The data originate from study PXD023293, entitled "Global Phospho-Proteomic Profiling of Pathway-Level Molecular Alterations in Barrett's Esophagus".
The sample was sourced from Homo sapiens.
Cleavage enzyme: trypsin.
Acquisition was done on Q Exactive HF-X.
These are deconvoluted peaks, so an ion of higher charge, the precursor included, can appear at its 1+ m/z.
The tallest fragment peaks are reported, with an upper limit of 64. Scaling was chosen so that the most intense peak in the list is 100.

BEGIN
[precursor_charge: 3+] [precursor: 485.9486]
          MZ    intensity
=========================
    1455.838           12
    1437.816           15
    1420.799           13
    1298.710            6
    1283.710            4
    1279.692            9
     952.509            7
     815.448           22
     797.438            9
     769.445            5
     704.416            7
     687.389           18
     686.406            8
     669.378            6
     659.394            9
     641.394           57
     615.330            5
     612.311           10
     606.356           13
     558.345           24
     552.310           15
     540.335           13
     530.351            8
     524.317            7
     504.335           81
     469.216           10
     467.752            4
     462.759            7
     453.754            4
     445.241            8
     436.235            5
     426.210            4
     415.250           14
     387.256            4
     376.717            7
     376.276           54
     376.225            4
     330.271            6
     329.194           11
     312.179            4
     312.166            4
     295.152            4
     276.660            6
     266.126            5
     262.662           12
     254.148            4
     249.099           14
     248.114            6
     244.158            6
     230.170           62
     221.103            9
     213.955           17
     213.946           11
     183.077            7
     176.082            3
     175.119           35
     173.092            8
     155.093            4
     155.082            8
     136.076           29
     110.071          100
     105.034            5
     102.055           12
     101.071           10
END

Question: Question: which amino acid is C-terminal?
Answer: The residue is lysine (K).

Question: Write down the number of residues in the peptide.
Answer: Residues: 8.

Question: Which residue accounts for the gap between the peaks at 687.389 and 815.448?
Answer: Gap of 128.059 observed, consistent with residue mass 128.059 for glutamine (Q).

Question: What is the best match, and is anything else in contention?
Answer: EAK(+229.16)EQHQK(+229.16)
Confidence: 99%
Could also be: none in contention

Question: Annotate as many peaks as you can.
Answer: 101.071 is Q immonium; 102.055 is a1; 110.071 is H immonium; 173.092 is a2; 183.077 is b2-H2O; 230.170 is cleaved tag; 244.158 is y2-NH3^2; 266.126 is int QH; 376.276 is y1; 376.717 is y4-NH3^2; 467.752 is b6-H2O^2; 504.335 is y2; 530.351 is a3; 540.335 is b3-H2O; 558.345 is b3; 641.394 is y3; 659.394 is a4; 669.378 is b4-H2O; 686.406 is int AK(+229.16)EQ; 687.389 is b4; 797.438 is b5-H2O; 815.448 is b5; 952.509 is b6; 1455.838 is precursor

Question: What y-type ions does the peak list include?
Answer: y1, y2 and y3.